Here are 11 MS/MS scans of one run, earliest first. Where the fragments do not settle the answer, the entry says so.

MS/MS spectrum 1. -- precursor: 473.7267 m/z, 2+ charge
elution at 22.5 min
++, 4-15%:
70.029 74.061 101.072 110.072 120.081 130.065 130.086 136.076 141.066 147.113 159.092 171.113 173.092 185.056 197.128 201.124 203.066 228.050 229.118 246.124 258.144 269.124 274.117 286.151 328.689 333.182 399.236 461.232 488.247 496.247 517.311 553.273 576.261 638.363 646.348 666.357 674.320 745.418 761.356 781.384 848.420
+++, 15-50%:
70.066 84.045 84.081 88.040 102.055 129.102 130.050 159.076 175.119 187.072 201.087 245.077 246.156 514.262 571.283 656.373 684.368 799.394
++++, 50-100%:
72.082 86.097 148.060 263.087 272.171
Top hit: none found
Measured neutral mass: 945.439 Da

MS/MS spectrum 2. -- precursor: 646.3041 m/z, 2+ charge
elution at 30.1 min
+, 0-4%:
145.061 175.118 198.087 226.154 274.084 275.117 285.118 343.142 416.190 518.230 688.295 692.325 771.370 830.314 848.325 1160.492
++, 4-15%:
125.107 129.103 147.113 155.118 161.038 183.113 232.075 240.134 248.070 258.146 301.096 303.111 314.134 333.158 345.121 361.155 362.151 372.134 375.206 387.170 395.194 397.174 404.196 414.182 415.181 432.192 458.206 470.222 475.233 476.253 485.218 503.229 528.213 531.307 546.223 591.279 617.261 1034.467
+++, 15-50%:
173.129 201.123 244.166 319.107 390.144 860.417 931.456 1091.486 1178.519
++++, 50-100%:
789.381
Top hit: LSGCAAPTDTMPK (fairly high, 90%)
Protein match: FHA domain containing protein (Pden_4133, A1B9K3)
Location: 149-161
Measured neutral mass: 1290.594 Da
What each peak is:
789.381: y_7
173.129: a_2
201.123: b_2
1091.486: y_11
860.417: y_8
244.166: y_2
1178.519: y_12
931.456: y_9
319.107: int. SGCA
546.223: int. PTDTM
248.070: int. SGC
476.253: y_4
240.134: b_3-H2O
395.194: y_7++
232.075: int. GCA
415.181: int. PTDT
314.134: int. PTD
1034.467: y_10
485.218: b_6-H2O
375.206: y_3
361.155: b_4
333.158: a_4
404.196: a_5
303.111: int. GCAA
183.113: b_2-H2O
432.192: b_5
258.146: b_3
161.038: int. GC
129.103: y_1-H2O
503.229: b_6
475.233: a_6
591.279: y_5
147.113: y_1
414.182: b_5-H2O
771.370: y_7-H2O
692.325: y_6
226.154: y_2-H2O
145.061: int. SG
343.142: b_4-H2O

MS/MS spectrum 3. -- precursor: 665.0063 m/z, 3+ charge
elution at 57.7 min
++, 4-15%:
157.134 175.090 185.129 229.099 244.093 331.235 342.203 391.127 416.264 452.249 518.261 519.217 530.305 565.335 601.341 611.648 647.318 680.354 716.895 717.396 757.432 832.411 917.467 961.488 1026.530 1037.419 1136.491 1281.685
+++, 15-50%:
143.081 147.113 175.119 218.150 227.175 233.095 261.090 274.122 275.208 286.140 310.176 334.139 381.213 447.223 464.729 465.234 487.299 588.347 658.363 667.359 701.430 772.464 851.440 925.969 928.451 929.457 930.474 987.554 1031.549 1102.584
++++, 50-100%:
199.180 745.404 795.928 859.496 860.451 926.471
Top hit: AAMETGVATRPLDDIAAYK (high, 99%)
Formula: C86H141N23O29S
Mass error: -0.8 ppm
Protein match: Malate dehydrogenase (Oxaloacetate-decarboxylating) (NADP(+))., Phosphate acetyltransferase (Pden_2224, A1B472)
Location: 402-420
Measured neutral mass: 1991.997 Da
What each peak is:
795.928: y_15++
860.451: y_16++
745.404: y_14++
926.471: y_17++ isotope
925.969: y_17++
667.359: y_12++
310.176: y_2
147.113: y_1
851.440: y_16-H2O++
143.081: b_2
274.122: b_3
381.213: y_3
452.249: y_4
717.396: y_13++ isotope
565.335: y_5
716.895: y_13++
961.488: y_18++

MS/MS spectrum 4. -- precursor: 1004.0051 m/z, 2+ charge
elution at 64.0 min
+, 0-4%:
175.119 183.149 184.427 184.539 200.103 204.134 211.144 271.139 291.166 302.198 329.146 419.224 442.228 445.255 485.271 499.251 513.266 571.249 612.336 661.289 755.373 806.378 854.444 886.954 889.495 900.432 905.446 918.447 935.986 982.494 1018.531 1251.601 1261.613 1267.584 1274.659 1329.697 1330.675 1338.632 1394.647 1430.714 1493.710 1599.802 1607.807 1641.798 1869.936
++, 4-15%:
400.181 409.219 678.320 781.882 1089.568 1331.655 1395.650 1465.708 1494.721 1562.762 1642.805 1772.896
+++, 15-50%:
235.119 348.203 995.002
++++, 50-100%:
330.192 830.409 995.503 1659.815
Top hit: HPIPPGFGDALVQPGDYAR (high, 99%)
Formula: C92H135N25O26
Mass error: -2.7 ppm
Protein match: Acetyl-coenzyme A synthetase (acsA, A1BAR9)
Location: 9-27
Measured neutral mass: 2005.996 Da
What each peak is:
830.409: y_16++
330.192: b_3-H2O
995.503: prec-NH3++
1659.815: y_16
995.002: prec-H2O++
235.119: b_2
348.203: b_3
1089.568: y_10
409.219: y_3
1562.762: y_15
1465.708: y_14
678.320: y_6
1772.896: y_17
781.882: y_15++
1642.805: y_16-H2O isotope
571.249: int. PPGFGD
806.378: y_7
1641.798: y_16-H2O
211.144: int. PI
183.149: int. PI-CO
905.446: y_8
445.255: b_4
1261.613: y_12
175.119: y_1
1869.936: y_18
886.954: y_17++
661.289: y_6-NH3
900.432: b_9-H2O
1018.531: y_9
918.447: b_9
1329.697: b_13
Probable second peptide in the scan: AAGAEIVGAEDLM(ox)ETIQSGK [z=2] - b_3 200.103, y_2 204.134, b_4 271.139, y_3 291.166, b_5 400.181, y_4 419.224, b_6 513.266, b_7 612.336, y_13 1394.647, y_14 1493.710

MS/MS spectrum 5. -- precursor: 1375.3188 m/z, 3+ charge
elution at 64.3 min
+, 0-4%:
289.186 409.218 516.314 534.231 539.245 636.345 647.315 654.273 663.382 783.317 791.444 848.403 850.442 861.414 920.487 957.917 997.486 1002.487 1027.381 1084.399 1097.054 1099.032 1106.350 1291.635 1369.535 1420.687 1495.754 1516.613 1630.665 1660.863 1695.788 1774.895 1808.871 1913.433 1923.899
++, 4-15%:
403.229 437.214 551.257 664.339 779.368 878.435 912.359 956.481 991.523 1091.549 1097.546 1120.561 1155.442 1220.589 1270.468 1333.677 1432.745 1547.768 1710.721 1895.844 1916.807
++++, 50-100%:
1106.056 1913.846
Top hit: no confident match
Measured neutral mass: 4122.935 Da

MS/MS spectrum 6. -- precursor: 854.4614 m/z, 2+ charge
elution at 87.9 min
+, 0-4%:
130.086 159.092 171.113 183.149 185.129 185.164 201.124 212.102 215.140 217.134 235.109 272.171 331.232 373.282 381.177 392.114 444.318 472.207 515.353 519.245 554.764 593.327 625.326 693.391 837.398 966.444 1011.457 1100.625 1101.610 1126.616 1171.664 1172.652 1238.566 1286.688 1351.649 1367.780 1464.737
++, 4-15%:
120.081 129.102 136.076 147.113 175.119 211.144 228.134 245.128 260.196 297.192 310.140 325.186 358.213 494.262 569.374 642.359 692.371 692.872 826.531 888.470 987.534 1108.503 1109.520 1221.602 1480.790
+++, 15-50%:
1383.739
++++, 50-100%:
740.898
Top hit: GGLPPDALVEDEAAILK (high, 99%)
Formula: C76H126N18O26
Mass error: -0.5 ppm
Protein match: Amidohydrolase (Pden_3916, A1B8Y8)
Location: 163-179
Measured neutral mass: 1706.908 Da
What each peak is:
740.898: y_14++
1383.739: y_13
260.196: y_2
129.102: y_1-H2O
228.134: b_3
987.534: y_9
147.113: y_1
888.470: y_8
310.140: int. PPD
1480.790: y_14
692.872: y_13++ isotope
297.192: a_4
692.371: y_13++
211.144: int. LP
494.262: int. PPDAL
325.186: b_4
1100.625: y_10
381.177: int. PPDA
183.149: int. LP-CO
185.129: int. AL
1171.664: y_11
593.327: int. PPDALV
515.353: y_5
130.086: y_1-NH3
444.318: y_4
171.113: int. GL
1286.688: y_12
373.282: y_3
Probable second peptide in the scan: FPLLEPEEEYMLAK [z=2] - b_2 245.128, y_3 331.232, b_3 358.213, y_9 1109.520, y_10 1238.566, y_11 1351.649, y_12 1464.737

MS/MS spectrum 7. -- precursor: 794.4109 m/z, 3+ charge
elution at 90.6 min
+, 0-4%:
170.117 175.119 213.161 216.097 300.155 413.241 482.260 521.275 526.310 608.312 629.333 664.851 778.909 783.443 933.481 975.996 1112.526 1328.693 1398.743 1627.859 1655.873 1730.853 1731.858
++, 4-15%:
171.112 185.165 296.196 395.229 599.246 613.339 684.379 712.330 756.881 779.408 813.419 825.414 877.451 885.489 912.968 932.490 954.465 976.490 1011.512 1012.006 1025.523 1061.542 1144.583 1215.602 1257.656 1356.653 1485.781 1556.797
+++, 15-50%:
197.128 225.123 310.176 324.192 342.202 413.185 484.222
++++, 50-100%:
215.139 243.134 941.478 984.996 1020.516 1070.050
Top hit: ELVASGAQLRPFSAEILDACYK (fairly high, 90%)
Protein match: TRAP dicarboxylate transporter-DctP subunit (Pden_1563, A1B2B9)
Location: 299-320
Measured neutral mass: 2380.211 Da
What each peak is:
1020.516: y_19++
215.139: a_2
984.996: y_18++
243.134: b_2
941.478: y_17++
1070.050: y_20++
324.192: b_3-H2O
484.222: y_4
342.202: b_3
225.123: b_2-H2O
310.176: y_2
413.185: y_3
712.330: y_6
912.968: y_16++
599.246: y_5
1356.653: y_12
813.419: y_14++
877.451: y_15++
1012.006: y_19-NH3++
395.229: b_4-H2O
1556.797: b_15
825.414: y_7
1011.512: y_19-H2O++
171.112: int. VA
756.881: y_13++
976.490: y_18-NH3++
185.165: int. LV-CO
954.465: y_8
779.408: b_15++ isotope
1061.542: y_20-NH3++
778.909: b_15++
213.161: int. LV
300.155: int. LDA
482.260: b_5-H2O
216.097: int. ASG
1112.526: y_10
413.241: b_4
975.996: y_18-H2O++

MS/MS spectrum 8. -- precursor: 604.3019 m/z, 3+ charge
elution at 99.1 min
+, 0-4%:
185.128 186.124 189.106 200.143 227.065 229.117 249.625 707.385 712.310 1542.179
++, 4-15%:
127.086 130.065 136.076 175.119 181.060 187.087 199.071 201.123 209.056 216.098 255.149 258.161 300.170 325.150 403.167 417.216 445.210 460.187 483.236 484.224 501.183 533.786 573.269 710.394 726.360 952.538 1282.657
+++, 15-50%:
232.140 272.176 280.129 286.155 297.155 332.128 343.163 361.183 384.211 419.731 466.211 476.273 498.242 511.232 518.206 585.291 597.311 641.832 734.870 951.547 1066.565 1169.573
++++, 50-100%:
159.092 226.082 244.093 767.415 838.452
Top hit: ENVWLCDIAGLVHEGR (fairly high, 90%)
Protein match: Malate dehydrogenase (Oxaloacetate-decarboxylating) (NADP(+))., Phosphate acetyltransferase (Pden_2224, A1B472)
Location: 218-233
Measured neutral mass: 1809.884 Da
What each peak is:
838.452: y_8
767.415: y_7
244.093: b_2
159.092: W immonium
226.082: b_2-H2O
498.242: y_4
1169.573: y_11
597.311: y_5
332.128: int. LCD
272.176: int. WL-CO
585.291: y_11++
641.832: y_12++
419.731: y_8++
343.163: b_3
734.870: y_13++
361.183: y_3
232.140: y_2
476.273: y_9++
511.232: b_4-H2O
518.206: int. WLCD
1066.565: y_10
286.155: int. VW
384.211: y_7++
325.150: b_3-H2O
710.394: y_6
216.098: a_2
533.786: y_10++
403.167: int. CDIA
1282.657: y_12
201.123: int. DI-CO
258.161: int. VW-CO
726.360: y_13-NH3++
300.170: int. WL
445.210: int. LCDI
175.119: y_1
185.128: int. IA
227.065: b_2-NH3
229.117: int. DI
249.625: y_4++

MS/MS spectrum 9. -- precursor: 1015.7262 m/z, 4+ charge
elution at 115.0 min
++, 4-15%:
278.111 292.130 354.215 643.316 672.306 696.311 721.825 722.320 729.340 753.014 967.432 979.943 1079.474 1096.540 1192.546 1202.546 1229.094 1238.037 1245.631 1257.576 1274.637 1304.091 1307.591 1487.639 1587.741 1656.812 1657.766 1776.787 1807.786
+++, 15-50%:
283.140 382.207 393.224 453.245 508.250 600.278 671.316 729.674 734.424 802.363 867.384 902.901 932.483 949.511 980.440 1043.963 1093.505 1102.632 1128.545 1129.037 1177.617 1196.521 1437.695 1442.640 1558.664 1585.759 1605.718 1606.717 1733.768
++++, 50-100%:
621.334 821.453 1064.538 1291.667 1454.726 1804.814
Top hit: FVGEDGETIEHEVYQAPGAGVAM(ox)AMYNLDQSIIDFAR (high, 98%)
Formula: C178H267N45O60S2
Mass error: +2.2 ppm
Protein match: Isocitrate dehydrogenase [NADP] (Pden_2961, A1B6A1)
Location: 156-192
Measured neutral mass: 4058.876 Da
What each peak is:
1064.538: y_9
1291.667: y_11
1454.726: y_12
1804.814: b_16
821.453: y_7
621.334: y_5
1129.037: b_22++
508.250: y_4
949.511: y_8
393.224: y_3
1177.617: y_10
902.901: b_16++
734.424: y_6
1442.640: b_13
1733.768: b_15
1128.545: y_21++
867.384: b_15++
1043.963: b_20++
283.140: int. PGAG
453.245: int. PGAGVA
1437.695: y_12-NH3
382.207: int. PGAGV
932.483: y_8-NH3
1606.717: b_14 isotope
1585.759: y_13
1093.505: b_21++
1196.521: b_11-H2O
1605.718: b_14
278.111: int. YN
721.825: b_13++
1656.812: y_14
1274.637: y_11-NH3
292.130: int. YQ
979.943: b_18++
1776.787: b_33++
1096.540: y_21-CH4SO++
1202.546: b_23++

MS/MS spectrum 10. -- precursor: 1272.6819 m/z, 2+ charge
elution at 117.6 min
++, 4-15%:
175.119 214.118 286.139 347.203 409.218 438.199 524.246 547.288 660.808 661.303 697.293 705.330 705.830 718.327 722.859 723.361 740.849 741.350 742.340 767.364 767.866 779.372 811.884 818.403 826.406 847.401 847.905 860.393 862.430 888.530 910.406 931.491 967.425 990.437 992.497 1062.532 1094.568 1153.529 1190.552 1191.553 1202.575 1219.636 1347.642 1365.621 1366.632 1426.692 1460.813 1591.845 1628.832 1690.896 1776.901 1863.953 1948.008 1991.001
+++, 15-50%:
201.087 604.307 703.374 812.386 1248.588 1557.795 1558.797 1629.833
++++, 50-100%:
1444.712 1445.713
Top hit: VPTLSVGEAVMQMELAGSPLLVFR (fairly high, 90%)
Formula: C114H190N28O33S2
Mass error: +0.0 ppm
Protein match: Ribosome hibernation promoting factor (hpf, A1B597)
Location: 142-165
Measured neutral mass: 2543.349 Da
What each peak is:
1948.008: y_18
1591.845: y_14
175.119: y_1
1460.813: y_13
888.530: y_8
1690.896: y_15

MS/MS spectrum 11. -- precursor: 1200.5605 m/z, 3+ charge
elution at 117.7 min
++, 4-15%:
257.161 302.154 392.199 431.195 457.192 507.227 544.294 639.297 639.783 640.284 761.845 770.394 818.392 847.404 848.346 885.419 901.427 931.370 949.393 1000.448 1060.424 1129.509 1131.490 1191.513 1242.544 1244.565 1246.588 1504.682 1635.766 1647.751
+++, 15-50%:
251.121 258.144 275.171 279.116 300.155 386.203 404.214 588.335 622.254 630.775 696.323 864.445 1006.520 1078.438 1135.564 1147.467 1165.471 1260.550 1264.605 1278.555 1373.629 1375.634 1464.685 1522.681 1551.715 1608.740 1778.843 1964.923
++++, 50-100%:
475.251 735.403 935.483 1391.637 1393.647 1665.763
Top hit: MFLDDPETESIIMIGEIGGSAEEEAAEFLAEQK (high, 99%)
Formula: C156H243N35O58S2
Mass error: +0.4 ppm
Protein match: Succinate--CoA ligase [ADP-forming] subunit alpha (sucD, A1AZH6)
Location: 194-226
Measured neutral mass: 3598.660 Da
What each peak is:
1665.763: y_16
475.251: y_4
1393.647: y_12
1391.637: b_12
735.403: y_6
935.483: y_8
1006.520: y_9
864.445: y_7
1264.605: y_11
1260.550: b_11-H2O
588.335: y_5
1608.740: y_15
1464.685: y_13
1278.555: b_11
1135.564: y_10
1522.681: b_13
404.214: y_3
386.203: y_3-H2O
1078.438: b_9
279.116: b_2
622.254: b_5
275.171: y_2
1165.471: b_10
1147.467: b_10-H2O
1551.715: y_14
1964.923: y_19
251.121: a_2
1373.629: b_12-H2O
300.155: int. IGE
1778.843: y_17
258.144: y_2-NH3
1375.634: y_12-H2O
431.195: int. MIGE
1635.766: b_14
1504.682: b_13-H2O
257.161: y_2-H2O
1647.751: y_16-H2O
949.393: b_8
848.346: b_7
1060.424: b_9-H2O
457.192: int. PETE
392.199: b_3
507.227: b_4
1246.588: y_11-H2O
302.154: int. MIG

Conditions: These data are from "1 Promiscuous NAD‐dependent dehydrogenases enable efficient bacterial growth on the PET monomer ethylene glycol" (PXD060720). The sample originates from Paracoccus denitrificans SD1. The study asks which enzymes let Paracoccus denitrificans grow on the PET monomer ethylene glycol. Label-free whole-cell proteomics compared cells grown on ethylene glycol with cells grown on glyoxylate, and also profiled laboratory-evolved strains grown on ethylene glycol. Sample conditions: material: cells. Enzymatic digestion was performed using trypsin. Mass spectrometer Orbitrap Exploris 480, fragmentation HCD.